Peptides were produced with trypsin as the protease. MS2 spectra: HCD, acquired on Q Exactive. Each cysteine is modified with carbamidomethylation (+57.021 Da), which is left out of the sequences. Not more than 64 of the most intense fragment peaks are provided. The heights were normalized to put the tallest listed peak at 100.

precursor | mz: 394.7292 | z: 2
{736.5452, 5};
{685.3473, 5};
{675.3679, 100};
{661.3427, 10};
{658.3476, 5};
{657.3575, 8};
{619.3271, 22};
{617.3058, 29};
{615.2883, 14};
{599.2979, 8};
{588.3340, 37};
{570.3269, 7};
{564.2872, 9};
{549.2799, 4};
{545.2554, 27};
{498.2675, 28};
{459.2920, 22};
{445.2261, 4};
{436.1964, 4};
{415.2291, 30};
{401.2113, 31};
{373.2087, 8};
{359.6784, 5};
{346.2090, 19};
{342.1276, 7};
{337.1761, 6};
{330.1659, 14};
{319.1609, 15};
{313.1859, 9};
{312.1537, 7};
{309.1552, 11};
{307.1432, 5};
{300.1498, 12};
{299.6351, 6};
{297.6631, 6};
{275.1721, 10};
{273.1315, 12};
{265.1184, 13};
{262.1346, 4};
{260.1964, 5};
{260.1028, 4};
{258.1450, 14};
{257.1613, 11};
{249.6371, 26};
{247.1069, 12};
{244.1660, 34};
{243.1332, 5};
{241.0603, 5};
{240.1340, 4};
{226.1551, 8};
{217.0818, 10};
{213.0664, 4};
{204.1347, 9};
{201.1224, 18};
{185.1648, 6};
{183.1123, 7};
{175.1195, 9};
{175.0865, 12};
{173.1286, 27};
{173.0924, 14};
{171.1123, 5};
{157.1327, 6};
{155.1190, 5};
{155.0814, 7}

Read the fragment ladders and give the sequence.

For precursor m/z 394.7292 and charge 2+: neutral mass 787.444 Da.

Series: y; read from: C-terminus; start: water plus a proton (19.018):
y2 275.1721: +256.1543 = a gap that may be K + Q (this step gives no order)
y3 346.2090: +71.0369 = A
y4 459.2920: +113.0830 = L/I
y5 588.3340: +129.0420 = E
y6 675.3679: +87.0339 = S
What remains between the final y ion and the whole peptide (MH+)? 113.08 = L/I

b ladder from the N-terminus, baseline proton = 1.007:
b2 201.1224: +200.1151 = a gap that may be L/I + S, or T + V (this step gives no order)
b3 330.1659: +129.0435 = E

These steps get as far as LSELA[256.1543], leaving the gaps open. L is written for L/I.

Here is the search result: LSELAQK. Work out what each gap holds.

The gap of 256.1543 is QK, calculated 256.154.
Calculated mass 787.444 Da; observed 787.444 Da.

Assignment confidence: near certain, 98%
Assigned peaks:
173.1286 → a(2)
183.1123 → b(2)-18
201.1224 → b(2)
257.1613 → y(2)-18
258.1450 → y(2)-17
275.1721 → y(2)
312.1537 → b(3)-18
313.1859 → int(LAQ)
330.1659 → b(3)
346.2090 → y(3)
459.2920 → y(4)
570.3269 → y(5)-18
588.3340 → y(5)
657.3575 → y(6)-18
658.3476 → y(6)-17
675.3679 → y(6)